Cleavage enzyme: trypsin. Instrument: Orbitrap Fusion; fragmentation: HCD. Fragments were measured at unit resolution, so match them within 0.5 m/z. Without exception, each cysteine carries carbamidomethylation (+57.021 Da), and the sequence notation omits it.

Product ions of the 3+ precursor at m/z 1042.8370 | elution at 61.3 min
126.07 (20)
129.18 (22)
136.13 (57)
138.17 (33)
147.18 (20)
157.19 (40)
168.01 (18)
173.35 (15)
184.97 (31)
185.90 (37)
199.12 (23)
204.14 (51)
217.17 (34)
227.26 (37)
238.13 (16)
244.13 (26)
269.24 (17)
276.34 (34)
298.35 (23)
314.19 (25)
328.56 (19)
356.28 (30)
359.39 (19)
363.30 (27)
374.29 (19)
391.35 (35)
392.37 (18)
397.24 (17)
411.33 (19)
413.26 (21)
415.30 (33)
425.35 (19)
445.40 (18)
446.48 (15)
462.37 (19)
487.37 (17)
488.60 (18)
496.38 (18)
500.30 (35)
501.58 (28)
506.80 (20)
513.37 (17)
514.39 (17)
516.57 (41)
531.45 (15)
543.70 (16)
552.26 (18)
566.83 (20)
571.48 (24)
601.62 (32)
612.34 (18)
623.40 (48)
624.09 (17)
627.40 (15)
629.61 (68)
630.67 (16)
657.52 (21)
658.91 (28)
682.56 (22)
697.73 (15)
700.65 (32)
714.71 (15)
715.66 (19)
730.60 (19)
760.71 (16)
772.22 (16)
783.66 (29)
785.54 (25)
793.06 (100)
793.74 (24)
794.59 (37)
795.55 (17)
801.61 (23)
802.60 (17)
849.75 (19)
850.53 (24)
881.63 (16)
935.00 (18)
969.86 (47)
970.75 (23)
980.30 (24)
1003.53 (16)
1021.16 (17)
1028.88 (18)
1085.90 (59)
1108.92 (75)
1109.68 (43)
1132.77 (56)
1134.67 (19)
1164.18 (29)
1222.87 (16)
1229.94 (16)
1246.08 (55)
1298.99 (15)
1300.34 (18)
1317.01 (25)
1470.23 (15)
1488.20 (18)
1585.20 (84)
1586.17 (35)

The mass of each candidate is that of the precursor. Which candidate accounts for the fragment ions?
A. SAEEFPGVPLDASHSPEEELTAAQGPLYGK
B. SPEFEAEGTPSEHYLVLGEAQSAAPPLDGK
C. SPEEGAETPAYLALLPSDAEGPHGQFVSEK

Option C. How many b and y ions match? 5 for A, 7 for B and 23 for C.

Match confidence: very high, 99%
Peaks accounted for: 276.34 y2+; 363.30 y3+; 462.37 y4+; 794.59 y7+; 1028.88 y9+; 1085.90 y10+; 1585.20 y15+; 793.06 y15++; 849.75 y16++; 500.30 b5+; 571.48 b6+; 700.65 b7+; 801.61 b8+; 969.86 b10+; 1132.77 b11+; 1317.01 b13+; 772.22 b15++; 682.56 b7-H2O+; 783.66 b8-H2O+; 157.19 a2+; 136.13 imm. Y; 795.55 y7+ M+1; 970.75 b10+ M+1; 1586.17 y15+ M+1